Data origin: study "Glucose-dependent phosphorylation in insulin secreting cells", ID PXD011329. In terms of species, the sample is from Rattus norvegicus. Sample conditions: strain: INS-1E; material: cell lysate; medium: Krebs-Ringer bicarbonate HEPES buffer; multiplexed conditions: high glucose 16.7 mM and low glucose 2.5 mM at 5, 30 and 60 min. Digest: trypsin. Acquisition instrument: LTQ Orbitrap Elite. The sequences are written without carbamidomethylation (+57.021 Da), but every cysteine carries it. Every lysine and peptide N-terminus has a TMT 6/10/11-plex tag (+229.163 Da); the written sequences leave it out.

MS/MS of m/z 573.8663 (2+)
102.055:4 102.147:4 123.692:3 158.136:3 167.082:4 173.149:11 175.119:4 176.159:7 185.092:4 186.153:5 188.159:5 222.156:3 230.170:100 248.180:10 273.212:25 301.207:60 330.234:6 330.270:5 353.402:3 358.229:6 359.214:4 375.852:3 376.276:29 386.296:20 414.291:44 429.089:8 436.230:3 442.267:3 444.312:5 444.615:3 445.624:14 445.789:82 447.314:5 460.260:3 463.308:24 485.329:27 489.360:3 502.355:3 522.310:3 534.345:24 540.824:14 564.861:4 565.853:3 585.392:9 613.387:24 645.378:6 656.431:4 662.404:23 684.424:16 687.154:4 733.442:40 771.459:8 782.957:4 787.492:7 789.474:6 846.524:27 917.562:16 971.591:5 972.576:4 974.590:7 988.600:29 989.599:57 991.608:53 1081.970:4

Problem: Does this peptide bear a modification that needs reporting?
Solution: No, there is none to report.

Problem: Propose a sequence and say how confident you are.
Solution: AIAQASK
How sure: 99%
Competing matches: none

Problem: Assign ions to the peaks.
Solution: intact tag = 230.170 | a1 = 273.212 | b1 = 301.207 | y1 = 376.276 | a2 = 386.296 | b2 = 414.291 | y2 = 463.308 | b3 = 485.329 | y3 = 534.345 | precursor-H2O++ = 564.861 | a4 = 585.392 | b4 = 613.387 | y4-NH3 = 645.378 | a5 = 656.431 | y4 = 662.404 | b5 = 684.424 | y5 = 733.442 | b6 = 771.459 | y6 = 846.524

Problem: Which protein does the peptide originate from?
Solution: NADH dehydrogenase [ubiquinone] 1 alpha subcomplex subunit 9, mitochondrial (Ndufa9, Q5BK63), residues 151 to 157.

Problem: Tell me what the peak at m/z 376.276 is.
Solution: m/z 376.276 is due to y1, that is, the last residue (K), charge 1+.

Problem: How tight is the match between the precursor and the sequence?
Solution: The mass error is +0.6 ppm, as the calculated m/z is 573.8660.

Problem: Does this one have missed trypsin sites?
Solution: No.